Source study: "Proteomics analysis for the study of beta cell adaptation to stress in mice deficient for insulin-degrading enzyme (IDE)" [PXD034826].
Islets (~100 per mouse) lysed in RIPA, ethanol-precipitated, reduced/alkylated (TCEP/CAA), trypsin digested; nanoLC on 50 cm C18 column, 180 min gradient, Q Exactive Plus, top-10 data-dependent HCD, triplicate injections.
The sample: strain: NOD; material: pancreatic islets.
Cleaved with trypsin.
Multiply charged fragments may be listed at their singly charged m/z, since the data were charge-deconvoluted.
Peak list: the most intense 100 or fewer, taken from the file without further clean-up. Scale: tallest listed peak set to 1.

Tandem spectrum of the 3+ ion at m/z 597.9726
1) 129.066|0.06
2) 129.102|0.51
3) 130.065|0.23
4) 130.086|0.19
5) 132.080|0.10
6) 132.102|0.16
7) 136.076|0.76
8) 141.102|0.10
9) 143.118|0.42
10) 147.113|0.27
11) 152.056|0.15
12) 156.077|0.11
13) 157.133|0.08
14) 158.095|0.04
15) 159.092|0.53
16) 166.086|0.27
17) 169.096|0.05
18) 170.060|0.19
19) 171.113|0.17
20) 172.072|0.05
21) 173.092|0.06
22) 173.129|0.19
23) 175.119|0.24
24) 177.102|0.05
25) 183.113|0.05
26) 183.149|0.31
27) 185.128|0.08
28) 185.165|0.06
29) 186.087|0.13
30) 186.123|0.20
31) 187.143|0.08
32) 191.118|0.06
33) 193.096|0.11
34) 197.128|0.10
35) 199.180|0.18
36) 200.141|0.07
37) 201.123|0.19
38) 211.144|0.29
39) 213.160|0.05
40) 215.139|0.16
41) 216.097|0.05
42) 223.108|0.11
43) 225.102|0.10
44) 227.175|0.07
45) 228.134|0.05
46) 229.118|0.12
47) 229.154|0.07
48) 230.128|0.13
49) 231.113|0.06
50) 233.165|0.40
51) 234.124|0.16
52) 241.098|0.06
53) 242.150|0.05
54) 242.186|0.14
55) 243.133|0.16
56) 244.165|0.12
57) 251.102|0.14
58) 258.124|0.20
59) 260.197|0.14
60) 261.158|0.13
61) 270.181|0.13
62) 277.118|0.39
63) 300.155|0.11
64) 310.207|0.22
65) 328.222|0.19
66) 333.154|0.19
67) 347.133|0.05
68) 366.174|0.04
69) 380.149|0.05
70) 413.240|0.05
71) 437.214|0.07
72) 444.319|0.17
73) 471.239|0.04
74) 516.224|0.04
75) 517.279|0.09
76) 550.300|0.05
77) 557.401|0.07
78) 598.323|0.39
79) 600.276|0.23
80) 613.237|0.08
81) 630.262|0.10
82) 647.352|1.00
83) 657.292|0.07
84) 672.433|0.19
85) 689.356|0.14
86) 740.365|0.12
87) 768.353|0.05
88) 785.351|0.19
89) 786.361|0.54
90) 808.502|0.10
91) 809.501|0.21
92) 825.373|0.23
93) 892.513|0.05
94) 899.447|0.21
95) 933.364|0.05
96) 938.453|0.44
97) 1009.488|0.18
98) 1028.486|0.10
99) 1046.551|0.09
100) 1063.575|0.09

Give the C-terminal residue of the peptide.
Residue: lysine (K).

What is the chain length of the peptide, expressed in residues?
Its length is 16 residues.

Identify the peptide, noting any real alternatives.
  WNSQNVGNGYDIALIK, high, 99%

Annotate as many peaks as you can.
129.102: y1-H2O
130.086: y1-NH3
136.076: Y immonium
147.113: y1
159.092: W immonium
187.143: y3++
242.186: y2-H2O
260.197: y2
300.155: DIA internal
413.240: DIAL internal
444.319: y4
516.224: b4
557.401: y5
613.237: b5-NH3
630.262: b5
672.433: y6
768.353: b7-H2O
786.361: b7
892.513: y8
1046.551: y10-NH3
1063.575: y10

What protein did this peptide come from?
Chymotrypsin-like elastase family member 2A (Cela2a, P05208), residues 113 to 128.

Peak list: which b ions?
b4, b5 and b7.

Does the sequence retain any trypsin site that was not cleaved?
Zero.

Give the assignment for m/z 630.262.
m/z 630.262 is due to b5, that is, the first 5 residues (WNSQN), charge 1+.